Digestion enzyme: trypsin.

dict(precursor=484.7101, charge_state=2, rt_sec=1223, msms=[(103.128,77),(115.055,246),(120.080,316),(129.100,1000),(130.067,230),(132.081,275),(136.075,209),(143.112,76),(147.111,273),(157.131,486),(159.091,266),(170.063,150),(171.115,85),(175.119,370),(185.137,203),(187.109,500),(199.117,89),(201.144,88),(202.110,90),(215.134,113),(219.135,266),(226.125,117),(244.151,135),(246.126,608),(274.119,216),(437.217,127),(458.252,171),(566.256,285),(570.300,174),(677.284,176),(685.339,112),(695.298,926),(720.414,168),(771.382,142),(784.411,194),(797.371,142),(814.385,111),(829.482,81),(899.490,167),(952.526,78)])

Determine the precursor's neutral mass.
The value is 967.406 Da, the product of (m/z − 1.00728) and 2.

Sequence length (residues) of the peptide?
Peptide length = 7 residues.

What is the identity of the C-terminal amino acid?
Arginine (R)

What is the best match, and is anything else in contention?
SWEEFDR
Chance of being right: 0.95

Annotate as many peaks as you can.
mz,ion
120.080,imm F
159.091,imm W
175.119,y1
246.126,a2
274.119,b2
437.217,y3
566.256,y4
677.284,y5-H2O
695.298,y5

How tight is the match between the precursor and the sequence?
The deviation from the calculated m/z of 484.7091 is +2.2 ppm.

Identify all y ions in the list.
y1, y3, y4 and y5.

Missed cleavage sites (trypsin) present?
No missed sites.